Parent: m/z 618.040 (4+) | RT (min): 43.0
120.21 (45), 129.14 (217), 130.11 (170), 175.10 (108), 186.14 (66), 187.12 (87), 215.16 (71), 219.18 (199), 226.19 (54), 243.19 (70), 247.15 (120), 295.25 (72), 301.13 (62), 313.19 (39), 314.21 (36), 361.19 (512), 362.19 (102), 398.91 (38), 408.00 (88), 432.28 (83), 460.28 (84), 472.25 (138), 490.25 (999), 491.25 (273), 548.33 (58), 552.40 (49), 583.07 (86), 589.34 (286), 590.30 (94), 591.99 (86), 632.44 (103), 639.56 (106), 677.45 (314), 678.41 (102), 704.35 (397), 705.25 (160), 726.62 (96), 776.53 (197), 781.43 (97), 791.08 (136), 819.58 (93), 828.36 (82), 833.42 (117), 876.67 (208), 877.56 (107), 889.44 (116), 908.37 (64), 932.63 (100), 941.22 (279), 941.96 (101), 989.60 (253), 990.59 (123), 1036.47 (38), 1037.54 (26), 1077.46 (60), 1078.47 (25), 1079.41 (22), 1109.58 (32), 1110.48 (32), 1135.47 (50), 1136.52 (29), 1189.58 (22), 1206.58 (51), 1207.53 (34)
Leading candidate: KC[Glutathione]LEEQGLKFVGQDVEGER (65%)
Measured neutral mass: 2468.131 Da
Marked peaks:
490.25  y(4)
361.19  y(3)
704.35  y(6)
589.34  y(5)
941.22  b(14)^2+
491.25  y(4) M+1
705.25  y(6) M+1
472.25  y(4)-18
791.08  b(11)^2+
889.44  y(8)
175.10  y(1)
632.44  y(11)^2+
362.19  y(3) M+1
781.43  y(14)^2+
590.30  y(5) M+1
819.58  b(12)^2+
295.25  y(5)^2+
908.37  b(5)
1206.58  b(8)
1135.47  y(10)
120.21  Imm-F
1036.47  b(6)
1207.53  b(8) M+1
1136.52  y(10) M+1
1037.54  b(6) M+1
1189.58  b(8)-17

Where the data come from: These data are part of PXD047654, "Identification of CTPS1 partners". Sample origin: Homo sapiens. The study asks which proteins associate with the CTP synthetase CTPS1. GFP-tagged CTPS1 or GFP alone was stably expressed in CTPS1-knockout HEK293T cells and pulled down with anti-GFP beads for interactor identification by LC-MS/MS, with four independent samples per bait. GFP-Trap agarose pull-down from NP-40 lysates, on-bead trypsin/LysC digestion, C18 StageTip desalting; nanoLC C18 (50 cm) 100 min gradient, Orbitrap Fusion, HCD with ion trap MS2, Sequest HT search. Proteins were subjected to digestion with trypsin. Peptides were fragmented with HCD and the spectra were recorded on Orbitrap Fusion. Fragment tolerance: 0.5 m/z.